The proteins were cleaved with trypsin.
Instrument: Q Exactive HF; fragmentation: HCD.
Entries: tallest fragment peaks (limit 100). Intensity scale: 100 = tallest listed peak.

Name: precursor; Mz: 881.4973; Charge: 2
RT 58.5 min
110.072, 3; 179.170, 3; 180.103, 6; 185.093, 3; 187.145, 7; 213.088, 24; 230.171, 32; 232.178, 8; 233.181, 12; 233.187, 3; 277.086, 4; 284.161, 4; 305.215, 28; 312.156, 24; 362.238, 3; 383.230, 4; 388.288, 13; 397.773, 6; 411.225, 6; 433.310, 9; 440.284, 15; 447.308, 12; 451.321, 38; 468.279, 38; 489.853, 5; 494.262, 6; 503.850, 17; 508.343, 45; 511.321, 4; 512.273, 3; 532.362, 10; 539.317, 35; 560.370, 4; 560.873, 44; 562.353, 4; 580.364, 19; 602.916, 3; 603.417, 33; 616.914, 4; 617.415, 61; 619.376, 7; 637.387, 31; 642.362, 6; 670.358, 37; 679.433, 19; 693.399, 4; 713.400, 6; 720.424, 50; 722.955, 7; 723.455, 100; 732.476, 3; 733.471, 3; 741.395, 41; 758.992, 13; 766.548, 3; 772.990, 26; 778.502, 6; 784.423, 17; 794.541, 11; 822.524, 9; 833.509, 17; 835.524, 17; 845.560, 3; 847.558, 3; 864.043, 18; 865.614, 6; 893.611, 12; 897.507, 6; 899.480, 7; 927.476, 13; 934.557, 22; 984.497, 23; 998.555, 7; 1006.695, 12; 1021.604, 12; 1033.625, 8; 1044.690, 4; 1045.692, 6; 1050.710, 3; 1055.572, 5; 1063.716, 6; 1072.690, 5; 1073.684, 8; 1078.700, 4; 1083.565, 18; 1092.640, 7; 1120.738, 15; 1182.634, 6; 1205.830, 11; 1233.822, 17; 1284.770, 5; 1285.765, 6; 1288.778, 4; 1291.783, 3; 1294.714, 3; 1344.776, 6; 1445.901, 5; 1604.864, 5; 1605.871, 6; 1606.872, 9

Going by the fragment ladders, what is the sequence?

From precursor m/z 881.4973 and charge 2+, the neutral mass comes to 1760.980 Da.

With water plus a proton (19.018) as the starting point, the y ladder from the C-terminus reads:
y1 451.321: +432.303 = K(+304.21)
y2 580.364: +129.043 = E
y3 679.433: +99.069 = V
y4 778.502: +99.069 = V
y5 835.524: +57.022 = G
y6 1021.604: +186.080 = W
y7 1092.640: +71.036 = A
y9 1294.714: +202.074 = perhaps A + M, or C + V, or D + S (order unknown)
How far from the last y ion to MH+? 467.27 = Y with the terminal +304.21

The b-ion series, read from the N-terminus, with a start of 1.007 (one proton):
b1 468.279: +467.272 = Y with the terminal +304.21
b2 539.317: +71.038 = A
b3 670.358: +131.041 = M
b4 741.395: +71.037 = A
b5 927.476: +186.081 = W
b6 984.497: +57.021 = G
b7 1083.565: +99.068 = V
b8 1182.634: +99.069 = V
Mass difference, last b ion to MH+ minus H2O: 561.34 = perhaps E + K(+304.21) (order unknown)

The assignment is [+304.2071]-YAMAWGVVEK[+304.2071], and calculation gives its mass as 1760.978 Da.

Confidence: 99%
Marked peaks: tag ion at 305.215, y1-H2O at 433.310, a1 at 440.284, y1 at 451.321, b1 at 468.279, a2 at 511.321, b2 at 539.317, y2-H2O at 562.353, y2 at 580.364, a3 at 642.362, b3 at 670.358, y3 at 679.433, a4 at 713.400, b4 at 741.395, y4 at 778.502, y5 at 835.524, a5 at 899.480, b5 at 927.476, b6 at 984.497, y6 at 1021.604, a7 at 1055.572, b7 at 1083.565, y7 at 1092.640, b8 at 1182.634, y9 at 1294.714
Probably mixed in: [+304.2071]-GK[+304.2071]VIGGLPDVVTIM[+15.9949]EGK[+304.2071]/3 at m/z 881.20, with y2 at 508.343, y3 at 637.387, y4 at 784.423, b2 at 794.541, b3 at 893.611, y5 at 897.507, y6 at 998.555, b4 at 1006.695, b5 at 1063.716, b6 at 1120.738, b7 at 1233.822, b9 at 1445.901